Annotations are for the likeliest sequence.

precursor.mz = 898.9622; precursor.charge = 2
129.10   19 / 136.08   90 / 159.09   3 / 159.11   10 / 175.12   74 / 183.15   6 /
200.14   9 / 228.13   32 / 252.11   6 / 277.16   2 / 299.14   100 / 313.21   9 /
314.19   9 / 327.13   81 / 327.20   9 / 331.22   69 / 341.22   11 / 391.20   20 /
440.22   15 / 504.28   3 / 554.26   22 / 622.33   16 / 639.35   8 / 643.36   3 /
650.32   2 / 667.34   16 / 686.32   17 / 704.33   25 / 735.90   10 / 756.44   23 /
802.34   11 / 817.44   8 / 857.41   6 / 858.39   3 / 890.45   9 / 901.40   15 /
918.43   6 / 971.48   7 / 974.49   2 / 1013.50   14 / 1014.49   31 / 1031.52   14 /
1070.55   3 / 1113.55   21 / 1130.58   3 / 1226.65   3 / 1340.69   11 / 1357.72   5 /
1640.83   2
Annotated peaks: 175.12 [y1 +R]; 331.22 [y2 +R]; 704.33 [y5 +EED]; 918.43 [y7 +VD]; 1031.52 [y8 +L]; 1130.58 [y9 +V]; 622.33 [y10²⁺ +L]; 1357.72 [y11 +N]; 735.90 [y12²⁺ +L]; 817.44 [y13²⁺ +Y]; 327.13 [b2 +YY]; 440.22 [b3 +L]; 554.26 [b4 +N]; 667.34 [b5 +L]; 313.21 [y2-H2O]; 314.19 [y2-NH3]; 686.32 [y5-H2O]; 802.34 [y6-NH3]; 901.40 [y7-NH3]; 1013.50 [y8-H2O]; 1014.49 [y8-NH3]; 1113.55 [y9-NH3]; 1226.65 [y10-NH3]; 1340.69 [y11-NH3]; 650.32 [b5-NH3]; 299.14 [a2]; 639.35 [a5]; 890.45 [p-NH3²⁺]; 200.14 [internal-LN-CO]; 228.13 [internal-LN]; 277.16 [internal-YL]; 341.22 [internal-LNL]; 391.20 [internal-YLN]; 504.28 [internal-YLNL]; 136.08 [imm Y]
Assignment: YYLNLVLVDEEDRR (99%)
Chemical formula: C80H125N21O26; Calculated mass: 1795.9105 Da; Error: -0.3 ppm; Backbone bonds with an ion: 10 of 13; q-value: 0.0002; Order not fixed by the main ion series: V8-D9, E10-D12

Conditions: The sample was prepared from Arabidopsis thaliana. Conditions of this sample: strain: Col-0; material: roots; treatment: naphthyl acetic acid; dose: 5 µM; time: 3 days after treatment (17 days growth); medium: 0.3x Murashige and Skoog, 1% sucrose, liquid; extract: anti-GFP co-immunoprecipitation of crosslinked microsomes. Protein digestion was performed with trypsin. Spectrometer: Q Exactive.